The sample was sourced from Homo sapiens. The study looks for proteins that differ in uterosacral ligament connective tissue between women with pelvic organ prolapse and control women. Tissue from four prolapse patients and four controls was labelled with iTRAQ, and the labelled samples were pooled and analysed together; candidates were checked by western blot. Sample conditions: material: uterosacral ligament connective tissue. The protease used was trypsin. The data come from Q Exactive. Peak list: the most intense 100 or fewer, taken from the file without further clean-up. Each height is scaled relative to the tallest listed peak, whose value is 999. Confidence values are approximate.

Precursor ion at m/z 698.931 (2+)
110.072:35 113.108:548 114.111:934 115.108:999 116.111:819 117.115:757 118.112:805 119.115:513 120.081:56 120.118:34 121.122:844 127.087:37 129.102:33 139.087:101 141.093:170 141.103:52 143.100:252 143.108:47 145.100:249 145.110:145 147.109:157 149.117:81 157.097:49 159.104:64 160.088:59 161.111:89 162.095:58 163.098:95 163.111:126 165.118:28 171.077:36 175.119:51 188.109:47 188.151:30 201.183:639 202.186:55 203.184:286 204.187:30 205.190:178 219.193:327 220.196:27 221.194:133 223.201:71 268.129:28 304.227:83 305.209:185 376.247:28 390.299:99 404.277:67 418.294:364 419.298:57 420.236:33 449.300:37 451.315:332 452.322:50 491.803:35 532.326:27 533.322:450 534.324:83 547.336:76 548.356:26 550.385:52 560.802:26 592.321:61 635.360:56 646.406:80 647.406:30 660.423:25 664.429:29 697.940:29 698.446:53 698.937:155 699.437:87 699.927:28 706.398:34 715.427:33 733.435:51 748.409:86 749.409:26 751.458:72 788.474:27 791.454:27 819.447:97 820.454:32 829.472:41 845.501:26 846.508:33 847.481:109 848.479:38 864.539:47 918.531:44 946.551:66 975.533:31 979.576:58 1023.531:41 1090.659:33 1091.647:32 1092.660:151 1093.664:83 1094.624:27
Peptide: [iTRAQ8plex]-IDISNVK[iTRAQ8plex]
Assignment confidence: 50%
Not ruled out: [iTRAQ8plex]-LDISNVK[iTRAQ8plex] (50%)
These differ only by I and L, which have the same mass.
Assignments (top candidate): 115.108 reporter, 114.111 reporter, 121.122 reporter, 116.111 reporter, 118.112 reporter, 117.115 reporter, 113.108 reporter, 119.115 reporter, 533.322 b2+, 418.294 b1+, 451.315 y1+, 305.209 tag ion, 698.937 precursor++, 847.481 b5+, 390.299 a1+, 699.437 precursor++ M+1, 534.324 b2+ M+1, 646.406 b3+, 751.458 y4+, 946.551 b6+, 979.576 y6+, 419.298 b1+ M+1, 550.385 y2+, 733.435 b4+, 452.322 y1+ M+1, 864.539 y5+, 829.472 b5-H2O+, 848.479 b5+ M+1, 120.118 reporter, 715.427 b4-H2O+, 647.406 b3+ M+1, 664.429 y3+